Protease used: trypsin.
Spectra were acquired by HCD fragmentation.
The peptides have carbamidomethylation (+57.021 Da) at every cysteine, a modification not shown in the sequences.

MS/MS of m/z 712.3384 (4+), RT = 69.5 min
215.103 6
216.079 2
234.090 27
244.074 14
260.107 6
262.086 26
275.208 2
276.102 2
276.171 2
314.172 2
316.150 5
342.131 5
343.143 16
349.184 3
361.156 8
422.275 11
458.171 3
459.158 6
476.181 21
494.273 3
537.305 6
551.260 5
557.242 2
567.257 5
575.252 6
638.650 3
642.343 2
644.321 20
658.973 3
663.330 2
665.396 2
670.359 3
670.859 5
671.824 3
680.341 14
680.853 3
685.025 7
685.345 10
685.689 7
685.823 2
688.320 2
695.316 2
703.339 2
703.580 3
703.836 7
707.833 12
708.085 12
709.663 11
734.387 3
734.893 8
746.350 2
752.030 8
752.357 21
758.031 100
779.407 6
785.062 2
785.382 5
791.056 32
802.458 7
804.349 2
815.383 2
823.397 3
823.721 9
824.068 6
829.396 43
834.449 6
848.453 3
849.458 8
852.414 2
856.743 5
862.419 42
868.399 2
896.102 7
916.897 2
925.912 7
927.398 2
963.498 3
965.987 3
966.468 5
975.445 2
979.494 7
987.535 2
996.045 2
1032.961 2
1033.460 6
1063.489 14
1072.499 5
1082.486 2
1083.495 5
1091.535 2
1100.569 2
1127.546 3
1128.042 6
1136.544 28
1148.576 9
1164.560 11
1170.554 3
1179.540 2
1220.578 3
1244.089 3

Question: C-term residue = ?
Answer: It is lysine (K).

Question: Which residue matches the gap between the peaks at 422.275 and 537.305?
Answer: The difference is 115.030, which corresponds to aspartate (D), residue mass 115.027.

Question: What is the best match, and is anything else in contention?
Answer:
* CTVDVPEDLREACANENAHKDFKK 0.99

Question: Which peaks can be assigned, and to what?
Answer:
  215.103 int. VD
  234.090 a2
  244.074 b2-H2O
  262.086 b2
  275.208 y2
  276.171 int. FK
  314.172 int. VDV
  316.150 int. TVD
  342.131 int. PED
  343.143 b3-H2O
  361.156 b3
  422.275 y3
  458.171 b4-H2O
  476.181 b4
  494.273 y8 2+
  537.305 y4
  557.242 b5-H2O
  575.252 b5
  644.321 y16 3+
  665.396 y5
  707.833 precursor-H2O 4+
  708.085 precursor-NH3 4+
  758.031 y19 3+
  791.056 y20 3+
  802.458 y6
  829.396 y21 3+
  862.419 y22 3+
  896.102 y23 3+
  965.987 y16 2+
  987.535 y8
  1127.546 y19-H2O 2+
  1128.042 y19-H2O 2+ M+1
  1136.544 y19 2+

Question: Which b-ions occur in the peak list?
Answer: b2, b3, b4 and b5.

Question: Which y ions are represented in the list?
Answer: y2, y3, y4, y5, y6, y8, y16, y19, y20, y21, y22 and y23.